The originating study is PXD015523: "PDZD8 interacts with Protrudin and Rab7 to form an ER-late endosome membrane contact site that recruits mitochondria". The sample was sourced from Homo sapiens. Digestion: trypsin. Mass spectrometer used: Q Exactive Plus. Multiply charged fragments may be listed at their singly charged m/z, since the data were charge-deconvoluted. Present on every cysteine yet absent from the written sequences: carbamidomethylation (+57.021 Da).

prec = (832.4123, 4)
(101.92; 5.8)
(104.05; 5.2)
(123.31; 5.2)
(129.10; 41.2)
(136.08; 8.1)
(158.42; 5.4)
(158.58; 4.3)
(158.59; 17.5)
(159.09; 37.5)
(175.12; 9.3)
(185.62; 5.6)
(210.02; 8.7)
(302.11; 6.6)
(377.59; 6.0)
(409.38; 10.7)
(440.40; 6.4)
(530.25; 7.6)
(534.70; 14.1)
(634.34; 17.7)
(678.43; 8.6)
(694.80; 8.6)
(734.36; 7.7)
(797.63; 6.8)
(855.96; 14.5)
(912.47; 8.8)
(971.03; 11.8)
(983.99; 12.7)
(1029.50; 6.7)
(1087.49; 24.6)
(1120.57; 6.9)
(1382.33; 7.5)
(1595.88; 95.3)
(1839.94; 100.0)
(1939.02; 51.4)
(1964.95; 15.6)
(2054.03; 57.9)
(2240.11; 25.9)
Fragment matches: 1839.94 [y17+] | 1595.88 [y15+] | 2054.03 [y19+] | 1939.02 [y18+] | 129.10 [y1-H2O+] | 159.09 [imm(W)] | 2240.11 [y20+] | 1087.49 [b10+] | 855.96 [y16++] | 694.80 [b12++] | 1120.57 [y20++] | 302.11 [int WD] | 104.05 [imm(M)]
Call: SKPGCSMPEIWDVEDPANAGKTPLCNLLVK 60% or other 40%